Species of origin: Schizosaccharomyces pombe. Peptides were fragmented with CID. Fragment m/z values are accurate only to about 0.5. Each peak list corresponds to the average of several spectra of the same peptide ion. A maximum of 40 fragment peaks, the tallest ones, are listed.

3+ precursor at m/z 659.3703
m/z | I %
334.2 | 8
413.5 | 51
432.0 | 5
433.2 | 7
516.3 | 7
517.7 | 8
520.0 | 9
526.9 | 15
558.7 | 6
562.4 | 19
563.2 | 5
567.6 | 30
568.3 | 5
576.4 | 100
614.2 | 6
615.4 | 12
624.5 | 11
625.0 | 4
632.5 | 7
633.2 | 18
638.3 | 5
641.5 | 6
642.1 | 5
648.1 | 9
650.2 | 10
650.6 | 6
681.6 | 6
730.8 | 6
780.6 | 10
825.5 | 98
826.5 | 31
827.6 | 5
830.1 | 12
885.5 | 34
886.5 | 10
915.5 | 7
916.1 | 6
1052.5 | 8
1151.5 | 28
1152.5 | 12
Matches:
1. ILNHTGTEWVPIVVVGNK, 90%
Calculated mass: 1975.0891 Da; Explained intensity: 64%; Protein's organism: Schizosaccharomyces pombe; Order not shown by the fragments: I1-W9, G16-N17
Peak annotations:
| m/z | ion |
|---|---|
| 516.3 | y5 |
| 615.4 | y6 |
| 825.5 | y8 |
| 413.5 | y8²⁺ |
| 1052.5 | b9 |
| 526.9 | b9²⁺ |
| 1151.5 | b10 |
| 576.4 | b10²⁺ |
| 625.0 | b11²⁺ |
| 681.6 | b12²⁺ |
| 730.8 | b13²⁺ |
| 780.6 | b14²⁺ |
| 830.1 | b15²⁺ |
| 915.5 | b17²⁺ |
| 517.7 | b9-H2O²⁺ |
| 826.5 | y8 13C |
| 1152.5 | b10 13C |